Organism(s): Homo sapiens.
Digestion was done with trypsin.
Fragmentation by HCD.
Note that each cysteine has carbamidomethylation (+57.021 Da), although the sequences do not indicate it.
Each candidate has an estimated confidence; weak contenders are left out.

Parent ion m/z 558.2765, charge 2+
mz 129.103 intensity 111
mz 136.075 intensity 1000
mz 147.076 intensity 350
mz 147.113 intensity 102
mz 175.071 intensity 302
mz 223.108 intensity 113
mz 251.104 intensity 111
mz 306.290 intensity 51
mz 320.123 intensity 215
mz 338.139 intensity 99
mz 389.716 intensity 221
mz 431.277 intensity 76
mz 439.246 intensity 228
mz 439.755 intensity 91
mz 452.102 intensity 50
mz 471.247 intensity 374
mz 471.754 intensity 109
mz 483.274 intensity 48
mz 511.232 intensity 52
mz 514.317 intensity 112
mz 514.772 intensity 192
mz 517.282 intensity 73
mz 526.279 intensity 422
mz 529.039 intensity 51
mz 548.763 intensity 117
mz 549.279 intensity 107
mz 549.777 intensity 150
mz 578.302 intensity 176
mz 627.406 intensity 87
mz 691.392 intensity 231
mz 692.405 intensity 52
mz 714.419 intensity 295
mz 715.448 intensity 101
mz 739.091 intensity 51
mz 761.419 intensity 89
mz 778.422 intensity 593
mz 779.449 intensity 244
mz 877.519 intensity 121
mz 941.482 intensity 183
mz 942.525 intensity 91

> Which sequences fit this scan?
SSYSLM(ox)RQK
Confidence in the match: almost certain
Other possibilities: -

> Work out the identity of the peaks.
imm. Y: 136.075
y6: 778.422
precursor-CH4SO 2+: 526.279
y7 2+: 471.247
a2: 147.076
b2: 175.071
y5: 691.392
y7-CH4SO 2+: 439.246
y6 2+: 389.716
b3-H2O: 320.123
y8 2+: 514.772
y7: 941.482
y4: 578.302
int SY-CO: 223.108
int SY: 251.104
y1-H2O: 129.103
precursor-H2O 2+: 549.279
y1: 147.113
b3: 338.139
y3: 431.277